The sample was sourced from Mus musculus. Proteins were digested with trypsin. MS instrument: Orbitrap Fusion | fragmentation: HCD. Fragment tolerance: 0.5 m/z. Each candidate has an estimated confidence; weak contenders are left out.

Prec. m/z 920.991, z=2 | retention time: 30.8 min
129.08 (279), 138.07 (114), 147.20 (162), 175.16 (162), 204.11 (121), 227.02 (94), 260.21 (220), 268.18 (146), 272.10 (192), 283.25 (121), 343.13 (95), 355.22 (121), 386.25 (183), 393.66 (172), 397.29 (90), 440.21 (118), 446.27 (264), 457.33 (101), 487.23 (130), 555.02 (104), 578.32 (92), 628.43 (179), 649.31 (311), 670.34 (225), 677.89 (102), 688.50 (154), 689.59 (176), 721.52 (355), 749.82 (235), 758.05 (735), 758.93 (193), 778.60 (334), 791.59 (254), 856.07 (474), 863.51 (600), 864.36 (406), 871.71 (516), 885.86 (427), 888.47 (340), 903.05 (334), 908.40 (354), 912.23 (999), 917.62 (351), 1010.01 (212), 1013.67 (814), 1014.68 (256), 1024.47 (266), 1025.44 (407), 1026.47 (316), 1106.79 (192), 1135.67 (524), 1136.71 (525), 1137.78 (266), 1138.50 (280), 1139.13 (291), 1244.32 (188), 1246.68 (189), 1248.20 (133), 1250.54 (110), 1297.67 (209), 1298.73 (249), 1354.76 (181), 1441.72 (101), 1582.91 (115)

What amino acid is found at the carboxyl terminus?
Lysine [K].

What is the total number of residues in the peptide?
Peptide length = 18 residues.

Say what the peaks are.
p-18^2: 912.23
b12-18: 1135.67
y17^2: 885.86
b11: 1025.44
y14^2: 721.52
y15^2: 778.60
b11 iso1: 1026.47
y12^2: 649.31
y1-18: 129.08
y4: 446.27
b16^2: 791.59
a8 or y6-18: 670.34
y2: 260.21
y12: 1297.67
y13: 1354.76
y1: 147.20
y6: 688.50
b3-18: 268.18
b5: 487.23
y13^2: 677.89
y14: 1441.72

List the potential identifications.
1) ATLNSGPGAQQKEIGELK, near certain, 99%

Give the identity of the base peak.
At m/z 912.23: p-18^2, corresponding to the whole peptide after loss of water.